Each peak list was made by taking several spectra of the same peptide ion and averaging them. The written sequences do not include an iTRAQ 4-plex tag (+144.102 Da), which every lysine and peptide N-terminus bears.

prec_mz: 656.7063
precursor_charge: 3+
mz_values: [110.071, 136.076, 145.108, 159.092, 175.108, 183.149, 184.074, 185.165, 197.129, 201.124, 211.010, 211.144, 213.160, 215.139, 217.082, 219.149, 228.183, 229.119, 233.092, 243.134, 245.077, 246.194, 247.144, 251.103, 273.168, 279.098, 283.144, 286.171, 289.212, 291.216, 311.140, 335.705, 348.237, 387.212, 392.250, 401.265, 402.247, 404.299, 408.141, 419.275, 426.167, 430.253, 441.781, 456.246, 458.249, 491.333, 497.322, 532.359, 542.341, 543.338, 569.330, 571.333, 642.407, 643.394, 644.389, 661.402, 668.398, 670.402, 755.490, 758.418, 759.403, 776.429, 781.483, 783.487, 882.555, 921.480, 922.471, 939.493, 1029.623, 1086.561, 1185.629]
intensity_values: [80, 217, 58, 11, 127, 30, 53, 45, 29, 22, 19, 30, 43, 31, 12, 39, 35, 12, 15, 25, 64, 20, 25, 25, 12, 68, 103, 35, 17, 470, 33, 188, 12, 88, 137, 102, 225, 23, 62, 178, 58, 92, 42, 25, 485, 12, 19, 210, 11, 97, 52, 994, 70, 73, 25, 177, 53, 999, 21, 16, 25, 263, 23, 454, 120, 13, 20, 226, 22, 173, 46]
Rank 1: GAGGALVLVFYDELQK
ID confidence: firm, 99%
Intensity explained: 85% | Bonds covered: 13 of 15 | Order not shown by the fragments: G1-A2
Marked peaks: immonium Y at 136.076, whole tag at 145.108, int. LV-28 at 185.165, int. LV at 213.160, int. EL-28 at 215.139, int. DE-28 at 217.082, int. VF-28 at 219.149, int. EL at 243.134, int. DE at 245.077, int. VF at 247.144, int. YD-28 at 251.103, b2 at 273.168, int. YD at 279.098, int. FY-28 at 283.144, y1 at 291.216, int. FY at 311.140, b4 at 387.212, y2-18 at 401.265, y2-17 at 402.247, int. YDE at 408.141, y2 at 419.275, int. FYD at 426.167, a5 at 430.253, b5 at 458.249, y3 at 532.359, a6 at 543.338, b6 at 571.333, a7 at 642.407, y4-18 at 643.394, y4-18 isotope at 644.389, y4 at 661.402, b7 at 670.402, a8 at 755.490, y5-18 at 758.418, y5-17 at 759.403, y5 at 776.429, b8 at 783.487, b9 at 882.555, y6-18 at 921.480, y6-17 at 922.471, y6 at 939.493, b10 at 1029.623, y7 at 1086.561, y8 at 1185.629

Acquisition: Material from Plasmodium falciparum was analysed. Peptide fragmentation: HCD.